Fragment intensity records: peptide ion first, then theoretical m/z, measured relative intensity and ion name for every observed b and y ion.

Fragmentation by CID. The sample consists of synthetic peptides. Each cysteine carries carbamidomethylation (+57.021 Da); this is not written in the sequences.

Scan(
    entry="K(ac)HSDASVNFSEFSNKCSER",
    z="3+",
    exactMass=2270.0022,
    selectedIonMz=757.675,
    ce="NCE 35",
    data={291.138: (1, "b5++"), 308.172: (23, "b2"), 391.194: (2, "y3"), 395.204: (1, "b3"), 440.701: (2, "y7++"), 510.231: (3, "b4"), 514.743: (8, "b9++"), 551.224: (8, "y4"), 578.756: (2, "y9++"), 581.268: (2, "b5"), 622.781: (4, "b11++"), 668.300: (2, "b6"), 679.319: (3, "y5"), 695.806: (10, "y11++"), 696.315: (2, "b12++"), 739.831: (5, "b13++"), 767.368: (3, "b7"), 793.362: (4, "y6"), 802.362: (3, "y13++"), 845.878: (7, "y14++"), 880.394: (9, "y7"), 881.411: (27, "b8"), 938.910: (23, "y16++"), 982.426: (100, "y17++"), 984.431: (2, "b17++"), 1027.463: (8, "y8"), 1028.480: (6, "b9"), 1048.953: (5, "b18++"), 1050.956: (8, "y18++"), 1115.512: (1, "b10"), 1156.505: (4, "y9"), 1243.537: (4, "y10"), 1244.554: (5, "b11"), 1390.606: (1, "y11"), 1391.623: (2, "b12"), 1504.649: (1, "y12")}
)

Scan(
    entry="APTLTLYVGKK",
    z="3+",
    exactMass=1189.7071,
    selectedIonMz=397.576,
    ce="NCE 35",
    data={169.097: (11, "b2"), 216.152: (4, "y4++"), 297.684: (9, "y5++"), 332.229: (11, "y3"), 354.226: (3, "y6++"), 383.229: (3, "b4"), 404.750: (5, "y7++"), 431.298: (12, "y4"), 461.292: (8, "y8++"), 484.277: (3, "b5"), 511.816: (100, "y9++"), 560.342: (35, "y10++"), 594.361: (5, "y5"), 597.361: (5, "b6"), 760.424: (3, "b7"), 808.493: (3, "y7")}
)

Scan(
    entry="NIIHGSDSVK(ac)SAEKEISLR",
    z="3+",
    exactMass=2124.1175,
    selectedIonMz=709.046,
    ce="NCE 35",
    data={228.134: (4, "b2"), 341.218: (7, "b3"), 369.182: (3, "b7++"), 373.232: (4, "y6++"), 375.235: (2, "y3"), 412.698: (1, "b8++"), 473.272: (1, "y8++"), 478.277: (7, "b4"), 488.319: (6, "y4"), 516.788: (3, "y9++"), 535.299: (3, "b5"), 547.285: (1, "b10++"), 590.801: (2, "b11++"), 601.841: (6, "y10++"), 617.362: (8, "y5"), 622.331: (11, "b6"), 626.320: (2, "b12++"), 651.375: (3, "y11++"), 690.841: (10, "b13++"), 694.891: (12, "y12++"), 737.358: (3, "b7"), 745.457: (6, "y6"), 752.404: (2, "y13++"), 754.889: (1, "b14++"), 795.920: (10, "y14++"), 819.410: (4, "b15++"), 824.390: (82, "b8"), 874.499: (5, "y7"), 875.952: (5, "b16++"), 892.961: (100, "y16++"), 923.458: (4, "b9"), 945.536: (3, "y8"), 949.503: (54, "y17++"), 976.010: (1, "b18++"), 1032.568: (5, "y9"), 1093.564: (2, "b10"), 1202.674: (2, "y10"), 1251.633: (2, "b12"), 1380.675: (2, "b13")}
)

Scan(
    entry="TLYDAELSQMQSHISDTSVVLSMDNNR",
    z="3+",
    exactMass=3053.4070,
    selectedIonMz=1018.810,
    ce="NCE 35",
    data={403.205: (12, "y3"), 425.198: (2, "y7++"), 474.732: (1, "y8++"), 518.232: (19, "y4"), 524.266: (1, "y9++"), 564.266: (2, "b5"), 567.782: (2, "y10++"), 618.306: (3, "y11++"), 649.272: (46, "y5"), 675.820: (5, "y12++"), 693.309: (5, "b6"), 719.336: (16, "y13++"), 736.304: (100, "y6"), 752.840: (5, "b13++"), 775.878: (3, "y14++"), 806.393: (10, "b7"), 809.383: (6, "b14++"), 844.407: (7, "y15++"), 849.388: (59, "y7"), 852.898: (9, "b15++"), 887.923: (14, "y16++"), 893.425: (5, "b8"), 910.412: (14, "b16++"), 948.457: (72, "y8"), 951.952: (16, "y17++"), 960.936: (31, "b17++"), 1004.452: (19, "b18++"), 1047.525: (22, "y9"), 1053.986: (15, "b19++"), 1081.502: (7, "y19++"), 1103.520: (76, "b20++"), 1125.018: (19, "y20++"), 1134.557: (11, "y10"), 1152.524: (10, "b10"), 1160.062: (84, "b21++"), 1181.560: (13, "y21++"), 1203.578: (50, "b22++"), 1235.605: (7, "y11"), 1246.081: (8, "y22++"), 1269.099: (4, "b23++"), 1280.583: (7, "b11"), 1281.600: (7, "y23++"), 1326.612: (18, "b24++"), 1339.113: (5, "y24++"), 1350.632: (8, "y12"), 1367.615: (3, "b12"), 1383.633: (11, "b25++"), 1420.645: (16, "y25++"), 1437.664: (5, "y13"), 1440.655: (6, "b26++"), 1477.187: (1, "y26++"), 1504.674: (3, "b13"), 1550.748: (3, "y14"), 1617.758: (5, "b14"), 1704.790: (2, "b15"), 1819.817: (2, "b16"), 1920.864: (2, "b17")}
)

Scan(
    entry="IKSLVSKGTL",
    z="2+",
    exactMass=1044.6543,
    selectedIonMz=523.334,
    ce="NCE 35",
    data={233.150: (2, "y2"), 242.186: (19, "b2"), 271.189: (2, "b5++"), 329.218: (5, "b3"), 359.229: (3, "y7++"), 407.263: (2, "b8++"), 418.266: (7, "y4"), 442.302: (6, "b4"), 457.787: (20, "b9++"), 466.792: (33, "y9++"), 505.298: (33, "y5"), 541.371: (9, "b5"), 604.366: (15, "y6"), 628.403: (3, "b6"), 717.451: (12, "y7"), 756.498: (4, "b7"), 804.483: (100, "y8"), 813.519: (2, "b8"), 914.567: (2, "b9"), 932.578: (1, "y9")}
)